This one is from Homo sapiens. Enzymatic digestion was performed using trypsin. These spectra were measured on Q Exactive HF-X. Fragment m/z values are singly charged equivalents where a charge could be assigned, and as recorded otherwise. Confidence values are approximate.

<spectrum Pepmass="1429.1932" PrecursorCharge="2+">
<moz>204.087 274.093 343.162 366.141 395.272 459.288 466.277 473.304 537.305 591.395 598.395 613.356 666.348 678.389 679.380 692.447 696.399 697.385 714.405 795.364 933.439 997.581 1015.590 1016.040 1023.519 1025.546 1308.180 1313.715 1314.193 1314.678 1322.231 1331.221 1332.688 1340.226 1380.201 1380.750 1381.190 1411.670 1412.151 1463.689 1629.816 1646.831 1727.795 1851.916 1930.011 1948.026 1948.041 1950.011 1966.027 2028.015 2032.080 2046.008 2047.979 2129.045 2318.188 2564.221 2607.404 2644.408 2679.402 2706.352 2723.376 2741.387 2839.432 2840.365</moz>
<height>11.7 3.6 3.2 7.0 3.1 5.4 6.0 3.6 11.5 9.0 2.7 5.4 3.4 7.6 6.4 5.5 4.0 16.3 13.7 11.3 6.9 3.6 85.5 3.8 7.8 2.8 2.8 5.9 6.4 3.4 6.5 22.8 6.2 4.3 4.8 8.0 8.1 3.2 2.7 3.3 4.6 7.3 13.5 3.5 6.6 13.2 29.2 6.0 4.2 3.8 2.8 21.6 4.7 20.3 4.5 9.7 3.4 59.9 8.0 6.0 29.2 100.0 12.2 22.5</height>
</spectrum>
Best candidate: no reliable match